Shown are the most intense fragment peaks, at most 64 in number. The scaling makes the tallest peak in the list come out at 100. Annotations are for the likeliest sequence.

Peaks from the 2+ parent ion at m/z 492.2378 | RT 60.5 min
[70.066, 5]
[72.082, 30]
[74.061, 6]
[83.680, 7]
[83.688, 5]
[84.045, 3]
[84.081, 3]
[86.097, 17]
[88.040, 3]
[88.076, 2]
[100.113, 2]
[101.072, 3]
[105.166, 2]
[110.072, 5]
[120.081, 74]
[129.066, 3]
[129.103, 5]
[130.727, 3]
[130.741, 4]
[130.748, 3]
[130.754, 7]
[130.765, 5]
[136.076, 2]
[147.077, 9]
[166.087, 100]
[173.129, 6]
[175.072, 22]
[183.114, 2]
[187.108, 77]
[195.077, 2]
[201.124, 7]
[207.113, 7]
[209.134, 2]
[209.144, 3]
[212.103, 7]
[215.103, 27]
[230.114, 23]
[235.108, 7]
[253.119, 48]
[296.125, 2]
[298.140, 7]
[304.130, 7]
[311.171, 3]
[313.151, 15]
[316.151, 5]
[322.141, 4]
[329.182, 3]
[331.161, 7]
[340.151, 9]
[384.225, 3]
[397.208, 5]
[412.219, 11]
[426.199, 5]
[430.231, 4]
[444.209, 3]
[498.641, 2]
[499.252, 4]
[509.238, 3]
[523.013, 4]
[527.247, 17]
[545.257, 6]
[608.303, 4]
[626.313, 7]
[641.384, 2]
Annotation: 166.087 [y1+], 187.108 [a2+], 120.081 [immonium F], 253.119 [y2+], 72.082 [immonium V], 215.103 [b2+], 230.114 [int(TQ)], 175.072 [int(SS)], 527.247 [b5-H2O+], 313.151 [int(TQT-H2O)], 147.077 [int(SS-CO)], 340.151 [y3+], 331.161 [int(TQT)], 298.140 [b3-H2O+], 626.313 [b6-H2O+], 235.108 [y2-H2O+], 212.103 [int(TQ-H2O)], 201.124 [int(VT)], 545.257 [b5+], 74.061 [immonium T], 173.129 [int(VT-CO)], 316.151 [b3+], 426.199 [b4-H2O+], 322.141 [y3-H2O+], 430.231 [int(VTQT)], 101.072 [immonium Q], 444.209 [b4+], 84.045 [immonium Q-NH3], 311.171 [int(VTQ-H2O)], 329.182 [int(VTQ)], 88.040 [a1+], 183.114 [int(VT-H2O)]
Best hit: DVTQTVSSF (confidence 99%)
Modifications: none; Calculated monoisotopic mass: 982.4607 Da; Mass error: +0.3 ppm; Intensity explained: 80%; Bond coverage: 7 of 8; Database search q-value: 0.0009; Taxon: Homo sapiens; Neutral mass: 982.461 Da

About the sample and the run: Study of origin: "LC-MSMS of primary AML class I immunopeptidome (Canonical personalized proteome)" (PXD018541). The analysed material came from Homo sapiens. The study sought tumor-specific antigens for an anti-leukemia vaccine by deep profiling of MHC class I-presented peptides from primary acute myeloid leukemia samples of 19 patients. Immunopeptidomes were searched against personalized canonical proteomes derived from each patient's RNA sequencing. One patient sample was expanded as a xenograft tumor in immunodeficient mice. Conditions of this sample: material: leukemic blasts; clinical group: acute myeloid leukemia; extract: MHC class I peptides. Digestion protocol: none (no protease). The mass spectrometer was Q Exactive HF.